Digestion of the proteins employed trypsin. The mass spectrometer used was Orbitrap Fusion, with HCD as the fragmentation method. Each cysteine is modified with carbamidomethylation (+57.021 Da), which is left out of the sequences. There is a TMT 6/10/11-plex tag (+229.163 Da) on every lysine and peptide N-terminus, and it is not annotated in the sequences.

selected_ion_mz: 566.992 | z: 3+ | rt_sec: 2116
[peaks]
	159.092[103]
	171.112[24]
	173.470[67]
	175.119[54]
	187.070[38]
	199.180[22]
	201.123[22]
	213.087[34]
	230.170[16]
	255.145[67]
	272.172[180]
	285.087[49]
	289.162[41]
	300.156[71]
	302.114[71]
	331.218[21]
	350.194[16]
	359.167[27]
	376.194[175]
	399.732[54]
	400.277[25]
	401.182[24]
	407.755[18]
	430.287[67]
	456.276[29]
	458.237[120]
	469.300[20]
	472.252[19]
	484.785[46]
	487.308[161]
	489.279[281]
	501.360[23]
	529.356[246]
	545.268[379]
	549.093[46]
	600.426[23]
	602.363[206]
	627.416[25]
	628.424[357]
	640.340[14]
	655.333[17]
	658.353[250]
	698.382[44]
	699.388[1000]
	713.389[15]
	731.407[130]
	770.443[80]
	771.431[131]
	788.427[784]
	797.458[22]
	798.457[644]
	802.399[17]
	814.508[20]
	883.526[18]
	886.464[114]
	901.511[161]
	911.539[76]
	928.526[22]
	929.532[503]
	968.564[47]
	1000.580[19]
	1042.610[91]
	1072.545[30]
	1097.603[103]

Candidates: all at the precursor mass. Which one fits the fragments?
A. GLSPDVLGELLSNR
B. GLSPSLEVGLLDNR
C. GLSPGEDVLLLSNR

Choose A, GLSPDVLGELLSNR.

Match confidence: 0.99
Assignments: 699.388: b5 | 788.427: y7 | 798.457: b6 | 489.279: y4 | 602.363: y5 | 376.194: y3 | 901.511: y8 | 487.308: b3 | 731.407: y6 | 1097.603: b9 | 911.539: b7 | 300.156: internal LGE | 175.119: y1 | 968.564: b8 | 698.382: y13-NH3++ | 289.162: y2 | 187.070: internal GE | 213.087: internal PD | 359.167: y3-NH3 | 400.277: b2 | 171.112: internal LG | 201.123: internal LS | 469.300: b3-H2O | 472.252: y4-NH3 | 1000.580: y9 | 230.170: cleaved tag | 713.389: y6-H2O